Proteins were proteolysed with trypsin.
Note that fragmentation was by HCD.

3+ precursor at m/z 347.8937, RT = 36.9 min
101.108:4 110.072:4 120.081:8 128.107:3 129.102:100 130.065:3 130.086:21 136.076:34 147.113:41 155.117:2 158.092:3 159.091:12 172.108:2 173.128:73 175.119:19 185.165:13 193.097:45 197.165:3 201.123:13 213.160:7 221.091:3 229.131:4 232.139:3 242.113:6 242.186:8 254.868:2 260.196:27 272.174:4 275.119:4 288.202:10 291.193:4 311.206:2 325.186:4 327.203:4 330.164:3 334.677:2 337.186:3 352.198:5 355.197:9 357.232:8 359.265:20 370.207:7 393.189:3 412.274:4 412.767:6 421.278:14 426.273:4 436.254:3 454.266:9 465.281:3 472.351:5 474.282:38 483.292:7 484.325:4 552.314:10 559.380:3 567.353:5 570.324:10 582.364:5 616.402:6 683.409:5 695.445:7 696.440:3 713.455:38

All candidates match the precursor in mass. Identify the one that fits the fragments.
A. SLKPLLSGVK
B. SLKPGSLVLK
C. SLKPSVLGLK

B, i.e. SLKPGSLVLK.

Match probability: 0.99
Explained peaks: imm(K) (101.108); y1-H2O (129.102); y1-NH3 (130.086); y1 (147.113); a2 (173.128); internal LV-CO (185.165); b2 (201.123); internal LV (213.160); internal PGS (242.113); y2-H2O (242.186); y2 (260.196); b3-H2O (311.206); internal PGSL (355.197); y7(2+) (357.232); y3 (359.265); internal KPGS (370.207); y8-H2O(2+) (412.274); y8-NH3(2+) (412.767); y8(2+) (421.278); b4 (426.273); internal PGSLV (454.266); b5-H2O (465.281); y4 (472.351); b5 (483.292); b6-H2O (552.314); y5 (559.380); internal PGSLVL (567.353); b6 (570.324); y6 (616.402); b7 (683.409); y7-H2O (695.445); y7 (713.455)